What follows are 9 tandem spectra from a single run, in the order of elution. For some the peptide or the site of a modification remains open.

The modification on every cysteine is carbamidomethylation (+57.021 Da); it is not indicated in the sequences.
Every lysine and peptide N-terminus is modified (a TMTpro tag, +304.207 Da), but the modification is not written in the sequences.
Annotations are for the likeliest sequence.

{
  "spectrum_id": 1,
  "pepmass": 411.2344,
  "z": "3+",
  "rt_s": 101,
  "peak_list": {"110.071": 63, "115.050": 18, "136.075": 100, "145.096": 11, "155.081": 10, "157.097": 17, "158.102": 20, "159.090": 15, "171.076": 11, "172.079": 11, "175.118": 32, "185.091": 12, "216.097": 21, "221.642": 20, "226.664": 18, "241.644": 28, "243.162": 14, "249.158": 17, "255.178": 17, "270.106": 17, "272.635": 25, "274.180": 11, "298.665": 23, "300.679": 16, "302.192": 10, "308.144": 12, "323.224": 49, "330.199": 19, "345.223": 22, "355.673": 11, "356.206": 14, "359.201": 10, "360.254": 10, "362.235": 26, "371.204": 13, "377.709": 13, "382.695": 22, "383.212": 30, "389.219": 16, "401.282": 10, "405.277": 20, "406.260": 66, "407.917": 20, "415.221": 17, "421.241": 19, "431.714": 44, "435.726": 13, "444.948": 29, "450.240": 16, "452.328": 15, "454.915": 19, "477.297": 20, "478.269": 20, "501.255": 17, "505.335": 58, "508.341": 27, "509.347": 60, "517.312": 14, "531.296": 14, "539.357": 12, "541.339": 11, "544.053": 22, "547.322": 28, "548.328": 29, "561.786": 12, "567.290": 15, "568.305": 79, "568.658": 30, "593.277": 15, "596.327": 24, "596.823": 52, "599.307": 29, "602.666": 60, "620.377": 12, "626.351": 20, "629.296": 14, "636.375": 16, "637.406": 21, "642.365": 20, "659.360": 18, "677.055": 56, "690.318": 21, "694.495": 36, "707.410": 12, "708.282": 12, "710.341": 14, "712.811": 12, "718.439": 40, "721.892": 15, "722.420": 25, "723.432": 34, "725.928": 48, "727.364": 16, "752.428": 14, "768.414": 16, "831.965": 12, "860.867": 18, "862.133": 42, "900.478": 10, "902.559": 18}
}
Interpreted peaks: y1 175.118; y3 345.223; y4^2 241.644; y5 596.327; y5^2 298.665; y6 727.364; b1 406.260; b3 636.375; y6-NH3 710.341; y6-NH3^2 355.673; b5-NH3^2 435.726; H immonium 110.071
Match: TVMNHGLR
Estimated probability: 80%
Neutral mass: 1230.681 Da

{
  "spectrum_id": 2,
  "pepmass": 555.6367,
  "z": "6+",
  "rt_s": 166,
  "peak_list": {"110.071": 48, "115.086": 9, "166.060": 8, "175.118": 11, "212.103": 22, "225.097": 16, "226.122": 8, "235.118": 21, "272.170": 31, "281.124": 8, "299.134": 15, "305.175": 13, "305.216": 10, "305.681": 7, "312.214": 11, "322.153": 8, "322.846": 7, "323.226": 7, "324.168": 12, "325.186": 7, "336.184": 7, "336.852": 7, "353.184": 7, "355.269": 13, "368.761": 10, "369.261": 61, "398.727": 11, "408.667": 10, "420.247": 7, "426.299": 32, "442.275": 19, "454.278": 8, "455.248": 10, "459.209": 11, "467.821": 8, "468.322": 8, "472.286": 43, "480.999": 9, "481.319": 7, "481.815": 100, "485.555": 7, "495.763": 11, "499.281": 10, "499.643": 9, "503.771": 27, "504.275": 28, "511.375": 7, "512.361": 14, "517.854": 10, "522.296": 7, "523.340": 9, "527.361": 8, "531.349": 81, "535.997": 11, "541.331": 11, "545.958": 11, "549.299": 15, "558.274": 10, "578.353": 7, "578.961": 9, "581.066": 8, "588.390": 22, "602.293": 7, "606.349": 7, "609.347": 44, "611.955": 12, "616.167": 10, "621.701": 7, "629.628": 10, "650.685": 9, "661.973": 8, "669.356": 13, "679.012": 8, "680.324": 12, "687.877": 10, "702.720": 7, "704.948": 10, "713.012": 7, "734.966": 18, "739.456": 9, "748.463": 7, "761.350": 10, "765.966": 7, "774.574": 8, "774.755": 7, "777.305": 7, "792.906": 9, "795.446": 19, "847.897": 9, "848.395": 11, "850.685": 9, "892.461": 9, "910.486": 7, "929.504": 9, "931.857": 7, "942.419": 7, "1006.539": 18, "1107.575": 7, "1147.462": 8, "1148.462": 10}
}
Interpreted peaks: y1 175.118; y2 272.170; y4 472.286; y5 609.347; y5^2 305.175; y7 795.446; y8^2 455.248; y9 1006.539; y9^2 503.771; y9^3 336.184; y15^2 847.897; b1^2 369.261; b3^2 481.815; b4^2 531.349; b7^2 704.948; b8^2 748.463; y4-H2O 454.278; y8-NH3 892.461; b8-H2O^2 739.456; internal PN 212.103; internal HS 225.097; internal PH 235.118; internal PNS-H2O 281.124; internal PNS 299.134; internal SHV 324.168; internal PQV 325.186; internal PHSH 459.209; internal PHSHV 558.274; H immonium 110.071; tag ion 305.216; y9^2+i 504.275; y15^2+i 848.395
Match: KPQVLPHSHVEEDTDPNSVHSIPR picked at isotope +2
Estimated probability: 99%
Bond coverage: 13 of 23
Neutral mass: 3327.777 Da (M+2 peak)

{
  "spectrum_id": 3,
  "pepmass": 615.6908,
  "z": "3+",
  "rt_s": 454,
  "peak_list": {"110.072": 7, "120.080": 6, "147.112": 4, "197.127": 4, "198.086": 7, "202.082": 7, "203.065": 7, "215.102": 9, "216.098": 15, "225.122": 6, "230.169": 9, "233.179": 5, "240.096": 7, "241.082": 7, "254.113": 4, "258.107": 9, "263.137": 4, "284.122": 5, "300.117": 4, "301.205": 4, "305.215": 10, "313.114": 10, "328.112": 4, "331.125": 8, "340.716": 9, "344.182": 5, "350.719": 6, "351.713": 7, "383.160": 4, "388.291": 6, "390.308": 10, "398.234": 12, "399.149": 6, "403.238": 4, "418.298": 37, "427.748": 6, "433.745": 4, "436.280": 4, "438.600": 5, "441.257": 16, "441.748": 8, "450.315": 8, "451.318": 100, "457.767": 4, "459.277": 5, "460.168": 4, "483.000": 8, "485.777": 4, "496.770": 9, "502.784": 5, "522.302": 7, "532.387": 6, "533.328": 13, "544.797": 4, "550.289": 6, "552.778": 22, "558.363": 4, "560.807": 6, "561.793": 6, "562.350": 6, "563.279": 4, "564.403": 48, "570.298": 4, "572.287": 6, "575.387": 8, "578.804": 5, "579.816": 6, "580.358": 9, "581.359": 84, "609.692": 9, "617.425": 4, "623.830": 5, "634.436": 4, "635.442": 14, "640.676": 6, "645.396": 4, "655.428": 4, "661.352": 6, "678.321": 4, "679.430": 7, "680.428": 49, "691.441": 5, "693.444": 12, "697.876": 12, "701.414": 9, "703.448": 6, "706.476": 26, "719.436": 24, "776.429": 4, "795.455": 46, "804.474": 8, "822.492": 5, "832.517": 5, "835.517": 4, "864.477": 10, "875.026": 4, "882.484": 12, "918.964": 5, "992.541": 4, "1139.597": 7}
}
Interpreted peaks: y1 451.318; y2 564.403; y3 635.442; y4 706.476; y5 835.517; b1 418.298; b2 581.359; b3 680.428; b4 795.455; b5 882.484; b7 1139.597; y3-H2O 617.425; b5-H2O 864.477; b6-H2O 992.541; parent-H2O^3 609.692; internal SQ-H2O 198.086; internal DS 203.065; internal VD 215.102; internal SQ 216.098; internal QE-H2O 240.096; internal QE 258.107; internal YV 263.137; internal DSQ-H2O 313.114; internal DSQ 331.125; internal DSQE 460.168; tag ion 305.215
Match: LYVDSQEAALK
Estimated probability: 99%
Precursor mass error: -1.9 ppm
Bond coverage: 10 of 10
Neutral mass: 1844.051 Da
Cleavage: one end was not made by the enzyme

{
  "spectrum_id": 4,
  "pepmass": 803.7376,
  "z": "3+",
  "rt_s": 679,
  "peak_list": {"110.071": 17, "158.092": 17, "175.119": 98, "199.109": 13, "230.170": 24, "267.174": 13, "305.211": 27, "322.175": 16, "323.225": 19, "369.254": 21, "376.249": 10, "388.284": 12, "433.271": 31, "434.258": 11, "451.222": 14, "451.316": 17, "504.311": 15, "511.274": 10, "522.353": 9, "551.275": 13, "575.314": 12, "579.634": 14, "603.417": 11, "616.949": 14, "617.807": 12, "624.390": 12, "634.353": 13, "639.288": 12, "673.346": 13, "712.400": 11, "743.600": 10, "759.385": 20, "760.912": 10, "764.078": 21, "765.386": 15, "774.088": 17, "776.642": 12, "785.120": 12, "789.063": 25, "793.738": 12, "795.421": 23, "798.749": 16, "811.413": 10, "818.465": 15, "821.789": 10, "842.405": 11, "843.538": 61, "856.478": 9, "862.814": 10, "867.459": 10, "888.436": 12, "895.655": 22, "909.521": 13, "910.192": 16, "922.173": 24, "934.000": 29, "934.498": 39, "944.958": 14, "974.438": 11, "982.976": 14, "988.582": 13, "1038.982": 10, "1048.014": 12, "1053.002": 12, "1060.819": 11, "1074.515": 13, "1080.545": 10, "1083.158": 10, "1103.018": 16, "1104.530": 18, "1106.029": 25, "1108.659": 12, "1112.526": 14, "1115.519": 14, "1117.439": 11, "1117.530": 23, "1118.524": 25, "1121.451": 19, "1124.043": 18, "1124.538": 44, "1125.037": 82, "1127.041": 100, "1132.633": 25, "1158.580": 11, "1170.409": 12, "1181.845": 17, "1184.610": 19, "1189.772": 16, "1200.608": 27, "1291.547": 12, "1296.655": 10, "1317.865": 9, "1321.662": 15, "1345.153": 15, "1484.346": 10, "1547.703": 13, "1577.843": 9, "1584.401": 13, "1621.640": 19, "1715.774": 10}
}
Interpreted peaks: y1 175.119; y6 634.353; y12 1132.633; b1 376.249; b2 433.271; b3 504.311; b5 811.413; y1-NH3 158.092
Match: AGAFCLSEDAGLGISSTASLR plus a sodium ion in place of a proton (+21.982 Da), site not determined
Estimated probability: 40%
Neutral mass: 2408.191 Da

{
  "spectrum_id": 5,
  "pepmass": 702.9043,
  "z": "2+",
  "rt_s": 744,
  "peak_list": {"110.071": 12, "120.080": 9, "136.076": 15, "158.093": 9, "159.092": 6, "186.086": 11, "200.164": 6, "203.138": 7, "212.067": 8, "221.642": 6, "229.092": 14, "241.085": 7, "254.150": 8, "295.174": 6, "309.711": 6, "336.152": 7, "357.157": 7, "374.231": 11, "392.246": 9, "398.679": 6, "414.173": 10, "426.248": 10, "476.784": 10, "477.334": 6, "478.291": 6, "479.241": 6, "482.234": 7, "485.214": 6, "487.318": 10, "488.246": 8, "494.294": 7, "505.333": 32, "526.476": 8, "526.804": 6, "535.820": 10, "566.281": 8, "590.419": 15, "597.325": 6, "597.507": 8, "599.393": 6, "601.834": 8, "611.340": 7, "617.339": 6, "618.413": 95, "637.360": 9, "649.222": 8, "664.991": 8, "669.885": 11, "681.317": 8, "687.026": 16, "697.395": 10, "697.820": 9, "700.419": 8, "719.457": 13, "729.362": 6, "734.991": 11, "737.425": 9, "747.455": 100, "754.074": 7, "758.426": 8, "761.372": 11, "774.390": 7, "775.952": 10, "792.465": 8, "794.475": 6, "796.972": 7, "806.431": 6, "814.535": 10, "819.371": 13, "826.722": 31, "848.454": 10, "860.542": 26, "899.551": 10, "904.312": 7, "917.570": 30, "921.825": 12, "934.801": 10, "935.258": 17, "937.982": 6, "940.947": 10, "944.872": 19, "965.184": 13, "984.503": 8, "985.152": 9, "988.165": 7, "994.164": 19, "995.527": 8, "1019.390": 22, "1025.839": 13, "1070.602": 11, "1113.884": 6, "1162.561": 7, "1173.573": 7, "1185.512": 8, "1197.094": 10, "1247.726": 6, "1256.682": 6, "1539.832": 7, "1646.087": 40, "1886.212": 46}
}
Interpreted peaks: y2 203.138; y5 488.246; b1 392.246; b2 505.333; b3 618.413; b4 747.455; b5 860.542; b6 917.570; b2-H2O 487.318; b6-H2O 899.551; b8-H2O 1070.602; b10-NH3 1256.682; a2 477.334; a3 590.419; a4 719.457; internal GGN 229.092
Match: SLLELGGNNAI
Estimated probability: 99%
Precursor mass error: -0.3 ppm
Bond coverage: 7 of 10
Neutral mass: 1403.794 Da
Cleavage: one end was not made by the enzyme

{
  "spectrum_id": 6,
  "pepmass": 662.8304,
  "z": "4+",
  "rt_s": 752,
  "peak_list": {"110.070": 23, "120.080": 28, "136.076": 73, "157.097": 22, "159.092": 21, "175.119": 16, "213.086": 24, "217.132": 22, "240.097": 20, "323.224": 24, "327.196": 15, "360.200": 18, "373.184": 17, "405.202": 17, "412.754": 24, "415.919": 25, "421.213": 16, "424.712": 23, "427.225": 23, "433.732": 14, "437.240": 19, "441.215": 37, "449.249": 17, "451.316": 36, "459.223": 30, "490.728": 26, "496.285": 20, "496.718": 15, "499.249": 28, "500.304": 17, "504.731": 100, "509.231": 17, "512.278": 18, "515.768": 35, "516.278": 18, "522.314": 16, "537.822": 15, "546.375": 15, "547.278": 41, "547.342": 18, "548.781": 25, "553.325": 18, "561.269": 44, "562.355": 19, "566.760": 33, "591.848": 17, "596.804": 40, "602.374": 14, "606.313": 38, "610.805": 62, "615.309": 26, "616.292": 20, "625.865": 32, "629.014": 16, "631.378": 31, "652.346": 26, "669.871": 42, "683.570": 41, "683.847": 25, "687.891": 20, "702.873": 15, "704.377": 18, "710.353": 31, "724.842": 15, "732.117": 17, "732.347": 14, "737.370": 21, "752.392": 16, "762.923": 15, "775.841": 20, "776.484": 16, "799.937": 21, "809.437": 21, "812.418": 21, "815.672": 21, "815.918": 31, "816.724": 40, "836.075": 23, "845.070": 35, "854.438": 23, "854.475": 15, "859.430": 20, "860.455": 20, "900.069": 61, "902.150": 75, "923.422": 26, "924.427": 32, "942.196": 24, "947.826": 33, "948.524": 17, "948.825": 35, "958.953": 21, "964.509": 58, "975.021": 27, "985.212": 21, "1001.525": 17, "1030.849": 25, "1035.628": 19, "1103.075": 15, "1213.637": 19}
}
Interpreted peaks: none made
Match: not identified
Neutral mass: 2647.292 Da

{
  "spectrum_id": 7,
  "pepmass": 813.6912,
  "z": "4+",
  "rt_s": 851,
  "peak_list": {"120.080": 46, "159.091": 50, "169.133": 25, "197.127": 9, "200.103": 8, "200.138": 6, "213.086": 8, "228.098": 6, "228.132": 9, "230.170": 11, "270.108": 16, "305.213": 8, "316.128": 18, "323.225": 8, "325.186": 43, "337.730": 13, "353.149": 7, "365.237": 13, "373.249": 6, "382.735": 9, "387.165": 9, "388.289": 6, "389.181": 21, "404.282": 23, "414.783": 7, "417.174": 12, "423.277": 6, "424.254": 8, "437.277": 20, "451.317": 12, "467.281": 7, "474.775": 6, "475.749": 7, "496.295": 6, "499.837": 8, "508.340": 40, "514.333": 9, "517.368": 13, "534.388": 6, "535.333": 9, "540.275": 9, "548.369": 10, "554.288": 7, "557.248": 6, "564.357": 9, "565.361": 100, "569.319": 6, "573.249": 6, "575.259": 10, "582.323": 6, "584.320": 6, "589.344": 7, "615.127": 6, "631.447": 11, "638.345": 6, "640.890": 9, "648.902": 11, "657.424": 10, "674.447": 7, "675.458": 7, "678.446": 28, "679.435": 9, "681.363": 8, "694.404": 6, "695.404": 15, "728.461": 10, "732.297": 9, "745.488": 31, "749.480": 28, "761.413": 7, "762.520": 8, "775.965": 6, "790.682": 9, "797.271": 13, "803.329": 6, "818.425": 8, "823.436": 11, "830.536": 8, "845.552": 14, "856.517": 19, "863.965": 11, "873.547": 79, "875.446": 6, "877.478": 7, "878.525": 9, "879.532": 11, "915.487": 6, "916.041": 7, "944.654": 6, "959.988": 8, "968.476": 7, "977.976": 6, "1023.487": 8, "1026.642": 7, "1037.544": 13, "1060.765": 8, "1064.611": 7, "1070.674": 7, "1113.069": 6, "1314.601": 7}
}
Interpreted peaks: y1 451.317; y2 508.340; y3 565.361; y4 678.446; y5 749.480; y6 878.525; y7 1064.611; b1 404.282; b2 517.368; b5 873.547; b5^2 437.277; b7^2 535.333; b9^2 648.902; y16-H2O^2 968.476; b5-NH3 856.517; a5 845.552; internal LGG 228.132; internal PDG 270.108; internal PVQ 325.186; internal WEA 387.165; internal PDGF 417.174; internal PVQV 424.254; internal PDGFWE 732.297; F immonium 120.080; W immonium 159.091; tag ion 305.213; y6+i 879.532
Match: VLRAQ[Deamidated]PVQVAEGSEPDGFWEALGGK picked at isotope +2
Estimated probability: 90%
Bond coverage: 12 of 24
Neutral mass: 3250.736 Da (M+2 peak)

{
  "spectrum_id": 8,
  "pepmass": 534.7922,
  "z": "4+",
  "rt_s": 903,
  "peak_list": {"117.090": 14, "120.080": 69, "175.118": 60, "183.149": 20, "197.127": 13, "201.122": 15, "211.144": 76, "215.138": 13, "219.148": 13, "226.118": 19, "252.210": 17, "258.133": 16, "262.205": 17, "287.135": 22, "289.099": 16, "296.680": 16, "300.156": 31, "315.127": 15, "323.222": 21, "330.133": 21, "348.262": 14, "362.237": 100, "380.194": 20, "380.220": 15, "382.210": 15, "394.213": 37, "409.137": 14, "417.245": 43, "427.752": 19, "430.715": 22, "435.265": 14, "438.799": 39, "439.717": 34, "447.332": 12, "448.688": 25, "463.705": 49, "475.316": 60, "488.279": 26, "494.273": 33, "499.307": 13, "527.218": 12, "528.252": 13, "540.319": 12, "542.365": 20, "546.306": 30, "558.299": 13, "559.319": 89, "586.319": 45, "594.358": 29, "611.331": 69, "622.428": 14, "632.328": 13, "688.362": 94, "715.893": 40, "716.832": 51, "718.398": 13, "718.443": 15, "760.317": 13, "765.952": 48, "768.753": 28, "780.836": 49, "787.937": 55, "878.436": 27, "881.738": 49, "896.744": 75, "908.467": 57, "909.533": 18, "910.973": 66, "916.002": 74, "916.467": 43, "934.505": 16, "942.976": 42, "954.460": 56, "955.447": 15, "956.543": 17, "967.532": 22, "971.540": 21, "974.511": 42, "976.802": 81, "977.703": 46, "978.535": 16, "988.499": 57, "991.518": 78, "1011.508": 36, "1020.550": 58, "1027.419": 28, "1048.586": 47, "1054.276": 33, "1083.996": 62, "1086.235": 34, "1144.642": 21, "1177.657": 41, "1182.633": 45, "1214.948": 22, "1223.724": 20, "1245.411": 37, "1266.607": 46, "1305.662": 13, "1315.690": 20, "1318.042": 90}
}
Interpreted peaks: y1 175.118; y3 417.245; y4 488.279; y5 559.319; y6 688.362; y7^2 394.213; y8 934.505; y10 1144.642; b1 362.237; b2 475.316; b4 718.398; b5 878.436; b6 991.518; y2-NH3 287.135; b6-NH3 974.511; a2 447.332; internal VEA 300.156; internal PLFVE 586.319; F immonium 120.080
Match: GIDQCIPLFVEAALER picked at isotope +1
Estimated probability: 99%
Bond coverage: 12 of 15
Neutral mass: 2135.140 Da (M+1 peak)

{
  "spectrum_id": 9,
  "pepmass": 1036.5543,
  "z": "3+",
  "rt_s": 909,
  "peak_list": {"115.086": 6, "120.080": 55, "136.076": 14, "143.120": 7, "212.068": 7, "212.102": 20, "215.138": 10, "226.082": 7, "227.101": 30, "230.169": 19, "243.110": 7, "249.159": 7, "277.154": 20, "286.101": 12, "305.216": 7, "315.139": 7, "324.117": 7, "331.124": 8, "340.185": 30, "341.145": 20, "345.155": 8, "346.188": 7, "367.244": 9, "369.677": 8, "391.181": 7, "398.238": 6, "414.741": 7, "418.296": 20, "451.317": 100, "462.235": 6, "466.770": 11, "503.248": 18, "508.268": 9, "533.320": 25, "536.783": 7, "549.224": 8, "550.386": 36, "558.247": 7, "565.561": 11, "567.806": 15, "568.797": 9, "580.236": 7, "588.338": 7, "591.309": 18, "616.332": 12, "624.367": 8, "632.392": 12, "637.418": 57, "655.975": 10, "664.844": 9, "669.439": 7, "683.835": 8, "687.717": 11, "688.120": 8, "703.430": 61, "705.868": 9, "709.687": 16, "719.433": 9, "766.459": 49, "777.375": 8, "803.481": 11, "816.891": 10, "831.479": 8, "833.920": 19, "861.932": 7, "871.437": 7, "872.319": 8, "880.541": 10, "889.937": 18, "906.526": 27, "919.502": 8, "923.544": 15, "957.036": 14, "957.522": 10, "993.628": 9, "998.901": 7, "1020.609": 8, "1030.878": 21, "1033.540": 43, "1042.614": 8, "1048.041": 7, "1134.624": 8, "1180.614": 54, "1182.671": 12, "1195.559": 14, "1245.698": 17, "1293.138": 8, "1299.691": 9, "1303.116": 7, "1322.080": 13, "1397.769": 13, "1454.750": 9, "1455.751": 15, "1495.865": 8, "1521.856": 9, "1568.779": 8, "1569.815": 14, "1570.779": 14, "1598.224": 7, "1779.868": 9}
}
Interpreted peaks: y1 451.317; y2 550.386; y3 637.418; y4 766.459; b1 418.296; b2 533.320; b3 632.392; b4 703.430; b6 919.502; b7 1033.540; b8 1180.614; b10 1455.751; b11 1570.779; parent-NH3^3 1030.878; internal PE 227.101; internal LY-CO 249.159; internal LY 277.154; internal TDN 331.124; internal PEL 340.185; internal QN[Deamidated]P 341.145; internal PELY 503.248; internal PELYI 616.332; F immonium 120.080; Y immonium 136.076; tag ion 305.216
Match: LDVATDNFFQN[Deamidated]PELYIRESVK
Estimated probability: 55%
Other contenders: LDVATDNFFQ[Deamidated]NPELYIRESVK, probability 25%; LDVATDNFFQNPELYIRESVK picked at isotope +1, probability 5%
Neutral mass: 3106.641 Da

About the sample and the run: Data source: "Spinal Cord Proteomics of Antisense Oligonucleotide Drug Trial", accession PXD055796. Sample species: Homo sapiens. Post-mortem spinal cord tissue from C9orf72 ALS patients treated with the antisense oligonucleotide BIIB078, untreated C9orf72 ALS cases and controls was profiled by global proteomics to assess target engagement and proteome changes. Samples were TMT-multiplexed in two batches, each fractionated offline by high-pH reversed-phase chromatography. Sample conditions: run type: fraction series; material: spinal cord tissue; extract: high-pH reversed-phase peptide fraction; fraction: 86. Protein digestion was performed with trypsin. Instrument and fragmentation method: Orbitrap Astral, HCD.